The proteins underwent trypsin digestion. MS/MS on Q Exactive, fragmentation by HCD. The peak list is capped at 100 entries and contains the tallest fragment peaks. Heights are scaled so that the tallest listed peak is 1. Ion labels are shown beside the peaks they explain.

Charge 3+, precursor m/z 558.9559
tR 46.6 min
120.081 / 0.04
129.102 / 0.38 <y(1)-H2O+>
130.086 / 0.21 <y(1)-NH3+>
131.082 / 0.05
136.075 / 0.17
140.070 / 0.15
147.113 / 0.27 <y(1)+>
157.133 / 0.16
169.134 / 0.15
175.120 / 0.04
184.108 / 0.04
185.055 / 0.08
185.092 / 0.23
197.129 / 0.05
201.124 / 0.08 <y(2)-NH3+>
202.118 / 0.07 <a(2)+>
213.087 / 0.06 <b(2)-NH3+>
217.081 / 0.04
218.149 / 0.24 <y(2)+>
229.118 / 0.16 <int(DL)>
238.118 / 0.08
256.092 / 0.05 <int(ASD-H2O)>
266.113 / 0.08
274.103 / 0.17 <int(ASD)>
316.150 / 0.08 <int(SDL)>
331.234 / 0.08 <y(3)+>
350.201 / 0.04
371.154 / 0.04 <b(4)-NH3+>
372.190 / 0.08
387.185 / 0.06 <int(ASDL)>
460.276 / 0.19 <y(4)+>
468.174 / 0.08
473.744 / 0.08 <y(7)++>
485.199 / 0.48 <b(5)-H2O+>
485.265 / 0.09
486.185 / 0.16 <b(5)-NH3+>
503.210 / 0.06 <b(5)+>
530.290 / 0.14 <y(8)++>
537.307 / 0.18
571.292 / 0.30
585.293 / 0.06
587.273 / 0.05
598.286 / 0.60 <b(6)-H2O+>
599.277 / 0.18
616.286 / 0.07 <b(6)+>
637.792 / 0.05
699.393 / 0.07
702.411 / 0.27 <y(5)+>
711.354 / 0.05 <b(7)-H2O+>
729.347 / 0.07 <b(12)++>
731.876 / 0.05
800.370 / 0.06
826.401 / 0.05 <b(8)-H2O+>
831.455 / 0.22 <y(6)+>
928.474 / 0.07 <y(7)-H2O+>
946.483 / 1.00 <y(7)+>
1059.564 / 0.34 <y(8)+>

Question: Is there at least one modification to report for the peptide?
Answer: Yes (a diglycine remnant of ubiquitin on K10).

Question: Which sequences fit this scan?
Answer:
#1 QTASDLLDEK(+114.04)EIAK (prob. 0.99)

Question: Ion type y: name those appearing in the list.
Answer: y1, y2, y3, y4, y5, y6, y7 and y8.